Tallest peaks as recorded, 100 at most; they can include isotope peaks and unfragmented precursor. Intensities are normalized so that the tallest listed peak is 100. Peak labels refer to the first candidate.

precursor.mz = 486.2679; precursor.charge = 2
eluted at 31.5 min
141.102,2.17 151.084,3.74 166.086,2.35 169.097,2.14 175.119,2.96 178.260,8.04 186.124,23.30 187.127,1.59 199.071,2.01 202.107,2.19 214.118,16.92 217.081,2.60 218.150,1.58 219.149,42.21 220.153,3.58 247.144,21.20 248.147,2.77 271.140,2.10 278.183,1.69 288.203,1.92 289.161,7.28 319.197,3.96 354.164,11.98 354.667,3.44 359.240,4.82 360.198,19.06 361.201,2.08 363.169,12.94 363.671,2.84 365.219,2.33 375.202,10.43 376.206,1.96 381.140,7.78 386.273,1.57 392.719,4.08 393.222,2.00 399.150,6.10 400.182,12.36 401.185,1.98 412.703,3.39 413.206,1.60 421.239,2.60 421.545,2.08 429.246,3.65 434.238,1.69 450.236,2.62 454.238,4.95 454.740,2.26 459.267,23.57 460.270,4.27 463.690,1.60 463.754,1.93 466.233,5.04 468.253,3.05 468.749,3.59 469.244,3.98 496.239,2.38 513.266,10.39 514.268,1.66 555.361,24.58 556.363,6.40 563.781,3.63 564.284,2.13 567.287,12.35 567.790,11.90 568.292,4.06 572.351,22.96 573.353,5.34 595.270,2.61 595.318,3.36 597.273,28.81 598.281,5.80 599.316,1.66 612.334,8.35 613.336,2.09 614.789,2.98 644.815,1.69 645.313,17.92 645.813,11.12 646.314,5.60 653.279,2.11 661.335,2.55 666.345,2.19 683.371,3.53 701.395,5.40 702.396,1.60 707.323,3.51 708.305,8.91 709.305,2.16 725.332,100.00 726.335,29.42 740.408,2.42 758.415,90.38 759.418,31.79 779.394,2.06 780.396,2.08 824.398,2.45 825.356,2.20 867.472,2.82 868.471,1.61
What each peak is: y1 +R at 175.119, y3 +QG at 360.198, y4 +V at 459.267, y5 +I at 572.351, y6 +E at 701.395, y7 +G at 758.415, y8++ +V at 429.246, b2 +NV at 214.118, b3 +G at 271.140, b4 +E at 400.182, b5 +I at 513.266, b6 +V at 612.334, b5-NH3 at 496.239, a2 at 186.124, a2 13C at 187.127, y3 13C at 361.201, b4 13C at 401.185, y4 13C at 460.270, b5 13C at 514.268, y5 13C at 573.353, b6 13C at 613.336, y6 13C at 702.396, y7 13C at 759.418
First choice: NVGEIVQGR, probability 0.65; else NVGIEVQGR, probability 0.10
The order of two neighbouring residues is in doubt.
Observed mass: 970.521 Da
Likely co-fragmented peptide: FVQMM(ox)TAK/2 at m/z 486.24, with y2 at 218.150, b2 at 247.144, y3 at 319.197, b3 at 375.202, y4 at 466.233, y5 at 597.273, b5 at 653.279, y6 at 725.332, y7 at 824.398

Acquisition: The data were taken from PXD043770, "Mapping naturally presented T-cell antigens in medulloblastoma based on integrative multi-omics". Species of origin: Homo sapiens. The sample: material: brain tumor tissue; clinical group: medulloblastoma; extract: HLA class I immunoprecipitation (W6/32). Digestion: none; peptides measured without protease treatment. Instrument and fragmentation method: Orbitrap Fusion Lumos, CID.